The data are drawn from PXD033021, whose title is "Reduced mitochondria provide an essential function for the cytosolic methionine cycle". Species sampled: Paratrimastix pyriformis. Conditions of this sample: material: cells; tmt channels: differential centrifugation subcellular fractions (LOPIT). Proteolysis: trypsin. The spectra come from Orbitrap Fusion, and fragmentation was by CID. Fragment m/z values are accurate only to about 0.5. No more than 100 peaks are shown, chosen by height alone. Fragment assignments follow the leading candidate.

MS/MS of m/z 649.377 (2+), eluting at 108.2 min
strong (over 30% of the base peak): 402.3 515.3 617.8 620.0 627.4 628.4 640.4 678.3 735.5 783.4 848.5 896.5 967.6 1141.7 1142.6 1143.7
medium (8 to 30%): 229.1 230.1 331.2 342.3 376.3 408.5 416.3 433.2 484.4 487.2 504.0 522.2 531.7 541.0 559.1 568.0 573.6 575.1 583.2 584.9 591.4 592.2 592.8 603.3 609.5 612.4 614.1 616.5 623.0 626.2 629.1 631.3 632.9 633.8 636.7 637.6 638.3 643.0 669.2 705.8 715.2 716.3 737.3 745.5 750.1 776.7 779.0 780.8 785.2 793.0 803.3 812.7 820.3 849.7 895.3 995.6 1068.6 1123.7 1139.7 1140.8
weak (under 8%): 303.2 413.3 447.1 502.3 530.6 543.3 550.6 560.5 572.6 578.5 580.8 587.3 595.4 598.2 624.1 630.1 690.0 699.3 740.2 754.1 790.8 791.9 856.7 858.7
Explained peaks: 783.4 y6, 896.5 y7, 967.6 y8, 484.4 y8++, 331.2 b1, 402.3 b2, 515.3 b3, 678.3 b4, 735.5 b5, 848.5 b6, 995.6 b7, 1123.7 b8, 433.2 y3-NH3, 603.3 y5-NH3, 640.4 p-H2O++, 849.7 b6 13C
Peptide: [TMT6plex]-TAIYGLFQR (0.99)
PTMs: a TMT 6/10/11-plex tag on the N-terminus | Theoretical neutral mass: 1296.7393 Da | Intensity explained: 33% | Bonds covered: 8 of 8 | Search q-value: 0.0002 | Protein match: Lupus brain antigen (PAPYR_366, A0ABQ8UXD1) | Residues: 798-806 | Precursor neutral mass: 1296.739 Da | Order not fixed by the main ion series: none